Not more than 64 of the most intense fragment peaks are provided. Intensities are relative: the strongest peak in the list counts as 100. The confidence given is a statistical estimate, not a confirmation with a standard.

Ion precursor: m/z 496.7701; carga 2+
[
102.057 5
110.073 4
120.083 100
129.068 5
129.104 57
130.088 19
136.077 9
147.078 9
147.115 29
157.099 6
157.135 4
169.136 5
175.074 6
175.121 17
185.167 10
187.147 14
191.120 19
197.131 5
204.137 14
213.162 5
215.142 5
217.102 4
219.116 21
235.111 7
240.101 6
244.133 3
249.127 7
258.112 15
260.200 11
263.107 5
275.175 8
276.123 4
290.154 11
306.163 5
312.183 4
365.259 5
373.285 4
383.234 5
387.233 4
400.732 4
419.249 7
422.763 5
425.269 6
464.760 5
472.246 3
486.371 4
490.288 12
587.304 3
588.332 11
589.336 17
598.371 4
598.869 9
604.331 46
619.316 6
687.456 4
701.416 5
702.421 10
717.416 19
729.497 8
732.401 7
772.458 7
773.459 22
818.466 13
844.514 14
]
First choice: SSTINALMR (0.99)
Mods: none
Molecular formula: C40H73N13O14S
Precursor error: +13.7 ppm
Precursor neutral mass: 991.526 Da
Fragment assignments: 175.121 y1, 306.163 y2, 419.249 y3, 490.288 y4, 604.331 y5, 717.416 y6, 818.466 y7, 175.074 b2, 276.123 b3, 587.304 y5-NH3, 400.732 y7-H2O++, 258.112 b3-H2O, 147.078 a2
Probably mixed in: FAALYLHR/2 at m/z 495.79, with 219.116 b2, 290.154 b3, 312.183 y2, 425.269 y3, 588.332 y4, 701.416 y5, 772.458 y6

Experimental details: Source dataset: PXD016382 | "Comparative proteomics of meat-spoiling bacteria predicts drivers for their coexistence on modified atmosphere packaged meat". The sample: material: bacterial cells; medium: meat simulation medium; time: exponential growth phase. The enzyme used for digestion was trypsin. Instrument: Q Exactive HF-X (fragmentation by HCD).